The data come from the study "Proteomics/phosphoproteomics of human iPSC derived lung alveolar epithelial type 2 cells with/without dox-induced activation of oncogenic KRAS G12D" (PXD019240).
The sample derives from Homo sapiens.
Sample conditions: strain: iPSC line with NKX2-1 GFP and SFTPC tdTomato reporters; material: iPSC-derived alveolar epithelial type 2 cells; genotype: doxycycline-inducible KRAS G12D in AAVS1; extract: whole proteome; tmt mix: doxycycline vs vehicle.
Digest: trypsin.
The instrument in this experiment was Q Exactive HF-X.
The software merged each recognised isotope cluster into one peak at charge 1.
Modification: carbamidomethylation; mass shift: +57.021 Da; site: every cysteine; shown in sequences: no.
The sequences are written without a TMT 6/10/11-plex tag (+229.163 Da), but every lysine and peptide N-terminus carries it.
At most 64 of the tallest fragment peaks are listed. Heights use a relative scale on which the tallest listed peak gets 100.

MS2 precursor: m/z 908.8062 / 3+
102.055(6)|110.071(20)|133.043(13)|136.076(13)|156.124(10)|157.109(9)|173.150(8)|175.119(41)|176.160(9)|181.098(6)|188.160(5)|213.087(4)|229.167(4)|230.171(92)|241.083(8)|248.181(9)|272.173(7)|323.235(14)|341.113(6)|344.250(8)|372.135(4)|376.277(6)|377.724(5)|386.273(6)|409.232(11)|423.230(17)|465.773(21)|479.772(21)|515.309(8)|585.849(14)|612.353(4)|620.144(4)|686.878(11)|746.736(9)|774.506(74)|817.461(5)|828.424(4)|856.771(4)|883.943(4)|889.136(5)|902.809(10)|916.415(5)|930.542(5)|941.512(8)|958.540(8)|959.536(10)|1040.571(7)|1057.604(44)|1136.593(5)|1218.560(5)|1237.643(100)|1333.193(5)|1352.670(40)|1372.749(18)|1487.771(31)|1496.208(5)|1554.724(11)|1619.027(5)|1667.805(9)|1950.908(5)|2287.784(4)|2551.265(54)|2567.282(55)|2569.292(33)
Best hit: REAVCIVLSDDTCSDEKIR, 0.99
Modified residues: only the fixed ones
Precursor mass error: -0.7 ppm
Matched intensity: 63%
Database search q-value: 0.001
Measured neutral mass: 2723.397 Da
Stretches of unproven order: E2-C5, S9-D10, C13-D15, K17-I18
Labelled peaks:
- imm(E), 102.055
- imm(C(cam)), 133.043
- y1-H2O, 157.109
- y1, 175.119
- intact tag, 230.171
- y3++, 323.235
- b1, 386.273
- b5++, 423.230
- b6++, 479.772
- b8++, 585.849
- b10++, 686.878
- y4, 774.506
- b5-NH3, 828.424
- y13++, 883.943
- parent-H2O+++, 902.809
- a6, 930.542
- b6-NH3, 941.512
- b6, 958.540
- y6-NH3, 959.536
- b7-NH3, 1040.571
- b7, 1057.604
- y7, 1136.593
- y8, 1237.643
- y9, 1352.670
- b10, 1372.749
- b11, 1487.771
- y11, 1554.724
- y12, 1667.805
- b15, 1950.908